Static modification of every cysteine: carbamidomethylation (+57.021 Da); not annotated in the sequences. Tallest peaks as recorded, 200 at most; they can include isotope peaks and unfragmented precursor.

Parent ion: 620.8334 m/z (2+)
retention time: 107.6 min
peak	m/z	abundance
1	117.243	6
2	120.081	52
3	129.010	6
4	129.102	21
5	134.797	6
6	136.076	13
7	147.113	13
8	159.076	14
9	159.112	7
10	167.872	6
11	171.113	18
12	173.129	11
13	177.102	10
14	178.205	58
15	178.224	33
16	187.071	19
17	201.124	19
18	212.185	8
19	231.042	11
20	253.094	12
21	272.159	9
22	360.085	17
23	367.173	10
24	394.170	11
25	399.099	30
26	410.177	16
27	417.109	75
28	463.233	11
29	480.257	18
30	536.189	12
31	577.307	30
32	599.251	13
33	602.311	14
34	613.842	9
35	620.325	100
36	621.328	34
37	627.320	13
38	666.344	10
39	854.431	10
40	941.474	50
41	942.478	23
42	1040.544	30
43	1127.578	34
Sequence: ISVSNIDFAFK [99%]
Intensity explained: 30%
Backbone bonds with an ion: 6 of 10
Residues the ladder does not order: N5-I6, D7-F10
Ion assignments:
- 120.081: immonium F
- 129.102: y1-H2O
- 147.113: y1
- 173.129: a2
- 201.124: b2
- 627.320: y5
- 854.431: y7
- 941.474: y8
- 942.478: y8 iso1
- 1040.544: y9
- 1127.578: y10

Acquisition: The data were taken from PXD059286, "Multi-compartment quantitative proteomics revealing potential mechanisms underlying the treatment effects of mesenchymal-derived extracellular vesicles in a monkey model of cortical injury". Organism(s): Macaca mulatta. Experimental condition: material: depleted plasma; health: cortical injury of primary motor cortex; time: 14 days after injury (before second infusion). Proteolytic enzyme: trypsin. Fragmentation: HCD; instrument: Orbitrap Fusion Lumos.